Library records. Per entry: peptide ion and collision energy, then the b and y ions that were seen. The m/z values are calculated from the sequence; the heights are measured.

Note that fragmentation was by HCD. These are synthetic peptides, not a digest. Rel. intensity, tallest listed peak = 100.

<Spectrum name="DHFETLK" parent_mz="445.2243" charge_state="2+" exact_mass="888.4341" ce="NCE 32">
<mz>147.113 253.093 260.197 361.245 372.172 387.711 400.162 490.287 529.204 630.252 637.356 743.336</mz>
<rel>52.0 100.0 13.0 15.0 2.0 33.0 23.0 10.0 17.0 17.0 47.0 3.0</rel>
<assignment>"y1" "b2" "y2" "y3" "b6++" "y6++" "b3" "y4" "b4" "b5" "y5" "b6"</assignment>
</Spectrum>

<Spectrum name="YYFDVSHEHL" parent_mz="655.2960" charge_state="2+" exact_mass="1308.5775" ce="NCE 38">
<mz>132.102 269.161 327.134 398.203 418.698 535.262 622.294 721.363 836.390 983.458 1146.521</mz>
<rel>9.0 100.0 43.0 31.0 6.0 32.0 61.0 35.0 36.0 56.0 7.0</rel>
<assignment>"y1" "y2" "b2" "y3" "y7++" "y4" "y5" "y6" "y7" "y8" "y9"</assignment>
</Spectrum>

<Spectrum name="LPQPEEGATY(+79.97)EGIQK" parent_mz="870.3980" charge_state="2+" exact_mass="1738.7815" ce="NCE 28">
<mz>147.113 211.144 275.171 339.203 445.277 565.298 574.320 694.341 701.300 765.330 813.856 817.349 822.399 918.397 923.447 989.434 1046.455 1175.498 1295.519 1352.541 1401.593 1465.625 1593.683</mz>
<rel>13.0 13.0 17.0 32.0 15.0 6.0 6.0 7.0 51.0 10.0 46.0 10.0 8.0 16.0 2.0 7.0 28.0 9.0 4.0 9.0 100.0 9.0 2.0</rel>
<assignment>"y1" "b2" "y2" "b3" "y4" "b5" "y5" "b6" "y12++" "y13++" "y14++" "y6" "b8" "y7" "b9" "y8" "y9" "y10" "b11" "b12" "y12" "b13" "b14"</assignment>
</Spectrum>